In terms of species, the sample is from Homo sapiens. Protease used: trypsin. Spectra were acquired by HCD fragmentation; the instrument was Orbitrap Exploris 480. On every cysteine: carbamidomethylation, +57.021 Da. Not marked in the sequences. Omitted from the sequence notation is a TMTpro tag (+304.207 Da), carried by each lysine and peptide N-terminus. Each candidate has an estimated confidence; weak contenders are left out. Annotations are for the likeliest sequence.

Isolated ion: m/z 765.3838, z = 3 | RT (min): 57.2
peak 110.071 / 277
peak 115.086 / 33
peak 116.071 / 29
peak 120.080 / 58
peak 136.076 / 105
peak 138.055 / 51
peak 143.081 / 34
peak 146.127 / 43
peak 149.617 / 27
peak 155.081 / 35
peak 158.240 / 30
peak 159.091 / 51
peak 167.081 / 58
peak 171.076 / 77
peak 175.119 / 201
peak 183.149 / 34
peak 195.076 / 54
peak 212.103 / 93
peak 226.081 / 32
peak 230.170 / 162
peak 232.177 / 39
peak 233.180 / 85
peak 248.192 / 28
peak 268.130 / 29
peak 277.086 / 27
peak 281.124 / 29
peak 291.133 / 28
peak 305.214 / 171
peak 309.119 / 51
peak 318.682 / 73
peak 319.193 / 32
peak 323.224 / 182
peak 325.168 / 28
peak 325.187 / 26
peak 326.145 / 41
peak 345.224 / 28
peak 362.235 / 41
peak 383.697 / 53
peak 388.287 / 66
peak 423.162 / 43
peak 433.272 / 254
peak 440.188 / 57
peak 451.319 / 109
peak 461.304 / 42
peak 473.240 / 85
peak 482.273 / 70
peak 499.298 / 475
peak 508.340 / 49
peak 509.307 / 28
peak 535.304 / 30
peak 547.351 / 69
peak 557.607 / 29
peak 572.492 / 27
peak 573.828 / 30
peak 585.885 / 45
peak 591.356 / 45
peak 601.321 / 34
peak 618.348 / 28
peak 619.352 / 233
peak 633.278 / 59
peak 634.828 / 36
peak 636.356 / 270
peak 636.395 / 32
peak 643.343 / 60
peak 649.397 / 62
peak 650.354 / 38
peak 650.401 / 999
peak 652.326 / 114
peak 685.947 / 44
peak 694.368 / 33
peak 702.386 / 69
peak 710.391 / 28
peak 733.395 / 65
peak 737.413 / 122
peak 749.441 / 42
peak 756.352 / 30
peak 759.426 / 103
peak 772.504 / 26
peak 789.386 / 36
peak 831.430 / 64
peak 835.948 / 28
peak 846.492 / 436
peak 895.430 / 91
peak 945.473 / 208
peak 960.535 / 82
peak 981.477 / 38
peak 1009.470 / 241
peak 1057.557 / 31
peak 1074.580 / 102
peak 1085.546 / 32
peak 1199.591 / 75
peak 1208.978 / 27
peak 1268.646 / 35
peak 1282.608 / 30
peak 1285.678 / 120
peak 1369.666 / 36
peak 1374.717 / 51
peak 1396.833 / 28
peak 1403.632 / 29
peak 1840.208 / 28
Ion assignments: H immonium = 110.071, W immonium = 159.091, y1 = 175.119, tag ion = 305.214, y5²⁺ = 318.682, NPI internal = 325.187, NPN internal = 326.145, b1 = 433.272, NPNN internal = 440.188, y4-NH3 = 482.273, y4 = 499.298, a2 = 591.356, b2 = 619.352, y11-NH3²⁺ = 634.828, y5 = 636.356, y11²⁺ = 643.343, b3-CH4SO = 702.386, y6 = 749.441, b4-CH4SO = 831.430, y7 = 846.492, b4 = 895.430, b5-CH4SO = 945.473, y8 = 960.535, a5 = 981.477, b5 = 1009.470, y9-NH3 = 1057.557, y9 = 1074.580, y11-NH3 = 1268.646, y11 = 1285.678
Matches: {"QWM(ox)ENPNNNPIHPNLR": "99%"}
Molecular formula: C93[13C]7H153N29[15N]2O29S; Theoretical neutral mass: 2293.1347 Da; Bond coverage: 11 of 15; Protein's organism: Homo sapiens